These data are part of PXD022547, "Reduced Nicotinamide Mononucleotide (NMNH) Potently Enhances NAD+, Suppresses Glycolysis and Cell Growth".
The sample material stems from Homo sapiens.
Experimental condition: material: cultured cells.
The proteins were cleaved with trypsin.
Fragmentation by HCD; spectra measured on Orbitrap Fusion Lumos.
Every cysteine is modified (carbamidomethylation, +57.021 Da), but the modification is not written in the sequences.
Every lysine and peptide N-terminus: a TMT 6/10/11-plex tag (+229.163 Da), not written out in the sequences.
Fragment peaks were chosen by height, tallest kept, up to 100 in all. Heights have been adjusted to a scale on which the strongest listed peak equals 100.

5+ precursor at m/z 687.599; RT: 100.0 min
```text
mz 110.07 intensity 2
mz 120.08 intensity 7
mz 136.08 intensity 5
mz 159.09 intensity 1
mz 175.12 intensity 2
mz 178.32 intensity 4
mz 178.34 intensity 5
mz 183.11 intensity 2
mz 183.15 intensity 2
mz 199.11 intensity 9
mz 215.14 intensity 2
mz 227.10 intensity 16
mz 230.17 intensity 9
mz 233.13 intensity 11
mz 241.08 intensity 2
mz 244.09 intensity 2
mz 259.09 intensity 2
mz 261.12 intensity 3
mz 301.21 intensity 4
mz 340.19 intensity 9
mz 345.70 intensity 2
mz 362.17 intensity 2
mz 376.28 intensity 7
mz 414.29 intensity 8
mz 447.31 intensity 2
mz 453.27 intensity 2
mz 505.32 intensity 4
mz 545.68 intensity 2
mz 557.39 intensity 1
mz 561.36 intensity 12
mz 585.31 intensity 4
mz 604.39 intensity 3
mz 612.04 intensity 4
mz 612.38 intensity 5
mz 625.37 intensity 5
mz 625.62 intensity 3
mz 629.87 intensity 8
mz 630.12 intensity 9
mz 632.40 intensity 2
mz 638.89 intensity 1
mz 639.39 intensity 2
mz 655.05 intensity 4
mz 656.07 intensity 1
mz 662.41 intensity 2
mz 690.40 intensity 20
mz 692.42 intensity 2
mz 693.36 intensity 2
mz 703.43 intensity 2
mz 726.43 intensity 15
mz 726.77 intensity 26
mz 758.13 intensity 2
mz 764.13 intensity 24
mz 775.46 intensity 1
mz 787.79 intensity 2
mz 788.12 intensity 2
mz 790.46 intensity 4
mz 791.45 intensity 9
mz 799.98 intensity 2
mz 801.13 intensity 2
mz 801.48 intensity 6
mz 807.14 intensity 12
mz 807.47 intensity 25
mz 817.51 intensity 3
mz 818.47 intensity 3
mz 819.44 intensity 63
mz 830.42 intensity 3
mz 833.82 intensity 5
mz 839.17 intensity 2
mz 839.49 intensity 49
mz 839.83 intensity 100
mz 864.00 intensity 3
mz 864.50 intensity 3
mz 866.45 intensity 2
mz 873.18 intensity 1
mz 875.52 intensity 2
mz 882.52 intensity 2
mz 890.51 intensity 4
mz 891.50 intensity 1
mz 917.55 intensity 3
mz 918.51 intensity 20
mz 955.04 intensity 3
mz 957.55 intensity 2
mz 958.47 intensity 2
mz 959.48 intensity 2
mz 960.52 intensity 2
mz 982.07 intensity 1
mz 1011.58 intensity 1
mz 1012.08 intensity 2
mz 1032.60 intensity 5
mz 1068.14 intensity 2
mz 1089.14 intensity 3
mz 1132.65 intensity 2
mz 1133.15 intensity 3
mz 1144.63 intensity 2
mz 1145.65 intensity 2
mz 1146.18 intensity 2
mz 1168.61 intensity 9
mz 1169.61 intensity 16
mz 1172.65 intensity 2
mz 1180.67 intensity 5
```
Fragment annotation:
120.08 immonium F
159.09 immonium W
199.11 int PE-CO
215.14 int LT
227.10 int PE
230.17 whole tag
241.08 int EE-H2O
259.09 int EE
301.21 b1
340.19 int PEL
376.28 y1
414.29 b2
453.27 int PELL
505.32 y2
561.36 b3
604.39 y3
612.04 y9(3+)
612.38 y9(3+) M+1
638.89 y6(2+)
639.39 y6(2+) M+1
655.05 y10(3+)
662.41 a4
690.40 b4
726.43 y12(3+)
726.77 y12(3+) M+1
764.13 y13(3+)
790.46 y4
791.45 a5
807.14 y14(3+)
807.47 y14(3+) M+1
817.51 y7(2+)
819.44 b5
839.17 b16(3+)
839.49 y15(3+)
839.83 y15(3+) M+1
890.51 a6
917.55 y9(2+)
918.51 b6
982.07 y10(2+)
1032.60 y11(2+)
1089.14 y12(2+)
First choice: ALFEEVPELLTEAEKKEWVEK
Estimated confidence: 0.99
PTMs: only the fixed ones
Elemental formula: C148[13C]16H261N29[15N]4O45
Calculated mass: 3432.9567 Da
Matched intensity: 73%
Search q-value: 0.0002
Protein match: Bifunctional purine biosynthesis protein ATIC (ATIC, P31939)
Location: 510-530